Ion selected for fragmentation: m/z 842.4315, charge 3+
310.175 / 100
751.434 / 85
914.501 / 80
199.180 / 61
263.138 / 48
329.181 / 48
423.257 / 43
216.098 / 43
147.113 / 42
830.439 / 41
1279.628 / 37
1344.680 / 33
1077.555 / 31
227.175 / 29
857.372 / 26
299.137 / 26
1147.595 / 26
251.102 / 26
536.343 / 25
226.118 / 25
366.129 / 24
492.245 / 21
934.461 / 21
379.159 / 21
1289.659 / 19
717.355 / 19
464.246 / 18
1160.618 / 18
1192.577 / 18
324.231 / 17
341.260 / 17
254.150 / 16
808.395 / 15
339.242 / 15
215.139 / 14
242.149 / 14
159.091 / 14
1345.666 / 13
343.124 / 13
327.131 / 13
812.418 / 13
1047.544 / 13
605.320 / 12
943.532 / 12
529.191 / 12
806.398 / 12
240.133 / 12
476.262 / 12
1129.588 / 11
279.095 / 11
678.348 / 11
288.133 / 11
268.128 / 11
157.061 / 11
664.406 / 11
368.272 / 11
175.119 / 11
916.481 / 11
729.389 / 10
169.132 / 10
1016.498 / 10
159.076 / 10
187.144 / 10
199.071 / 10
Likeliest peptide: LLGTFGSATLEGVSDYYSQLIYK
Estimated confidence: high
Formula: C117H177N25O37 | Theoretical neutral mass: 2524.2737 Da | Matched intensity: 64% | Bond coverage: 12 of 22 | Organism: Homo sapiens | Precursor neutral mass: 2524.273 Da
Interpreted peaks: y1 (147.113); int(GT) (159.076); int(TL-28) (187.144); a2 (199.180); int(TL) (215.139); int(SQ) (216.098); b2 (227.175); int(QL) (242.149); int(YS) (251.102); int(DY) (279.095); int(YY-28) (299.137); y2 (310.175); int(YY) (327.131); int(SQL) (329.181); int(SDY) (366.129); int(YSQ) (379.159); y3 (423.257); int(YSQL) (492.245); int(SDYY) (529.191); y4 (536.343); y5 (664.406); b8-18 (729.389); y6 (751.434); b9-18 (830.439); y7 (914.501); b10-18 (943.532); y8 (1077.555); b12-18 (1129.588); b12 (1147.595); y9 (1192.577); y10 (1279.628)

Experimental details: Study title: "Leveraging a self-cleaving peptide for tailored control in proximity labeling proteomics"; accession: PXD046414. Sample organism: Homo sapiens. Sample details: material: cells; extract: streptavidin pull-down of biotinylated proteins. Digestion of the proteins employed trypsin. Acquisition instrument: Q Exactive HF. The peak lists were processed by MaxQuant, which moves fragments of known charge to their 1+ m/z.